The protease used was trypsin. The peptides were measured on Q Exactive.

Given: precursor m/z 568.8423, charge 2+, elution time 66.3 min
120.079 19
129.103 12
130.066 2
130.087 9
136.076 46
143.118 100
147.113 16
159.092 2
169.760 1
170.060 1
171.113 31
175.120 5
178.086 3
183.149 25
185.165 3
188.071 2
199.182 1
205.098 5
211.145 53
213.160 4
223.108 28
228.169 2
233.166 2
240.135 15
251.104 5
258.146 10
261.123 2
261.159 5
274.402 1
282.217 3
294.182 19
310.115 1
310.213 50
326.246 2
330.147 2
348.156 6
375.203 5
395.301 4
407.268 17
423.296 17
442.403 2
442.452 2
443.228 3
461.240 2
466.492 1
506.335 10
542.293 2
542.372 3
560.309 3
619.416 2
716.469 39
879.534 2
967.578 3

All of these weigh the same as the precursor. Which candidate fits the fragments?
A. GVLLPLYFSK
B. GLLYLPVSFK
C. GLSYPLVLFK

It's C: GLSYPLVLFK. b and y ions matched to peaks: 1 for A, 3 for B and 10 for C.

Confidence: 99%
Assigned peaks: 120.079 -> imm(F) | 129.103 -> y1-H2O | 130.087 -> y1-NH3 | 136.076 -> imm(Y) | 143.118 -> a2 | 147.113 -> y1 | 171.113 -> b2 | 183.149 -> int PL-CO | 185.165 -> int LV-CO | 211.145 -> int PL | 213.160 -> int LV | 223.108 -> int SY-CO | 233.166 -> int LF-CO | 240.135 -> b3-H2O | 251.104 -> int SY | 258.146 -> b3 | 261.123 -> int YP | 261.159 -> int LF | 294.182 -> y2 | 310.213 -> y5^2 | 326.246 -> int LVL | 330.147 -> int SYP-H2O | 348.156 -> int SYP | 407.268 -> y3 | 423.296 -> int PLVL | 461.240 -> int LSYP | 506.335 -> y4 | 619.416 -> y5 | 716.469 -> y6 | 879.534 -> y7